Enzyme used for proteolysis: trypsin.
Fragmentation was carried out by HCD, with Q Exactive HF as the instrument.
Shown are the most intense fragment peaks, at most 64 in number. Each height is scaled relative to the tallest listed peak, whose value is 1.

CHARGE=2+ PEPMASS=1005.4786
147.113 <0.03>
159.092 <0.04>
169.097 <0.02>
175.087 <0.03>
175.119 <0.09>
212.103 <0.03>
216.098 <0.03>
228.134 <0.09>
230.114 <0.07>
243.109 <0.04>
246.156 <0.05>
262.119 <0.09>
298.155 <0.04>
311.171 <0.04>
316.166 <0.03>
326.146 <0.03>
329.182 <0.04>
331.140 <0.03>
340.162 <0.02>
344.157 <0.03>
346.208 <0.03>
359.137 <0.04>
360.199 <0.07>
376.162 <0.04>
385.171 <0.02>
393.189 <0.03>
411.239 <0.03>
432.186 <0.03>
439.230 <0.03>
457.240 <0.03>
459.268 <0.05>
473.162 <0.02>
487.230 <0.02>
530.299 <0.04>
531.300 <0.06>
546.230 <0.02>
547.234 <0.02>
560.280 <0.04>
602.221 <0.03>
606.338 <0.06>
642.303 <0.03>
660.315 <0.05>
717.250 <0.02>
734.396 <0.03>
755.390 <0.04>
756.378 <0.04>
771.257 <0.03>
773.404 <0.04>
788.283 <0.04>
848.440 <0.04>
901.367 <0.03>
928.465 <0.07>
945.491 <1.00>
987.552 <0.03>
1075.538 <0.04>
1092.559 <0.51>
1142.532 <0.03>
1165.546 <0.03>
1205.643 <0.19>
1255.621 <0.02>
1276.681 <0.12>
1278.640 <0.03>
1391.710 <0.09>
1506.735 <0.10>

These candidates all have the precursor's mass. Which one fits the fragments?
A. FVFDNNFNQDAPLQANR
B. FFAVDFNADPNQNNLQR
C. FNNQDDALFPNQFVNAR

Choose C, FNNQDDALFPNQFVNAR. Compare the matched b and y ions: 2 for A, 3 for B and 15 for C.

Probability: 0.99
Marked peaks:
m/z 175.119: y1
m/z 246.156: y2
m/z 360.199: y3
m/z 459.268: y4
m/z 606.338: y5
m/z 734.396: y6
m/z 848.440: y7
m/z 945.491: y8
m/z 1092.559: y9
m/z 1205.643: y10
m/z 1276.681: y11
m/z 1391.710: y12
m/z 1506.735: y13
m/z 262.119: b2
m/z 376.162: b3
m/z 928.465: y8-NH3
m/z 1075.538: y9-NH3
m/z 359.137: b3-NH3
m/z 602.221: b5-NH3
m/z 717.250: b6-NH3
m/z 788.283: b7-NH3
m/z 901.367: b8-NH3
m/z 212.103: PN internal
m/z 243.109: NQ internal
m/z 340.162: PNQ internal
m/z 473.162: NQDD internal
m/z 487.230: FPNQ internal